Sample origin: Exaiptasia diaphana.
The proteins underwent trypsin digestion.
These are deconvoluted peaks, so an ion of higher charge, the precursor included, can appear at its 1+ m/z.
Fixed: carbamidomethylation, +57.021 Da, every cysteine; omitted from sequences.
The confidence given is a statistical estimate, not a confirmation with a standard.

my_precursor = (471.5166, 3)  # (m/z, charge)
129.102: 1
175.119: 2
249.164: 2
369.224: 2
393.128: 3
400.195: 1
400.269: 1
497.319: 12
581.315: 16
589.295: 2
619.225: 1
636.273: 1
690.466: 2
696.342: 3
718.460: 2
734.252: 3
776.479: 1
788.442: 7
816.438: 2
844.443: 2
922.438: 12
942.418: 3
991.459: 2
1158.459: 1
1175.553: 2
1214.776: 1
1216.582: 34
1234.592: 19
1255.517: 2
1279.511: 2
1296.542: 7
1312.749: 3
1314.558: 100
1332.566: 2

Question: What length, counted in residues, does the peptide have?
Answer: Its length is 10 residues.

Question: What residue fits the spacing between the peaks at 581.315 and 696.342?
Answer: That is a gap of 115.027, so it matches aspartate (D) (residue mass 115.027).

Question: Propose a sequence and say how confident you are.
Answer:
1. S[Phospho]RS[Phospho]PEDSYRR 99%

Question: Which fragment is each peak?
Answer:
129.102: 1 [none]
175.119: 2 [y1]
249.164: 2 [none]
369.224: 2 [none]
393.128: 3 [b3-H3PO4]
400.195: 1 [none]
400.269: 1 [none]
497.319: 12 [none]
581.315: 16 [y4]
589.295: 2 [none]
619.225: 1 [b5-H3PO4]
636.273: 1 [none]
690.466: 2 [none]
696.342: 3 [y5]
718.460: 2 [none]
734.252: 3 [b6-H3PO4]
776.479: 1 [none]
788.442: 7 [none]
816.438: 2 [none]
844.443: 2 [none]
922.438: 12 [y7]
942.418: 3 [none]
991.459: 2 [y8-H3PO4]
1158.459: 1 [none]
1175.553: 2 [none]
1214.776: 1 [none]
1216.582: 34 [none]
1234.592: 19 [none]
1255.517: 2 [none]
1279.511: 2 [none]
1296.542: 7 [none]
1312.749: 3 [none]
1314.558: 100 [none]
1332.566: 2 [none]

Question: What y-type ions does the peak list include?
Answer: y1, y4, y5 and y7.

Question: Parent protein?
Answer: Pre-mRNA-splicing factor 38 (A0A913WPV1), residues 210 to 219.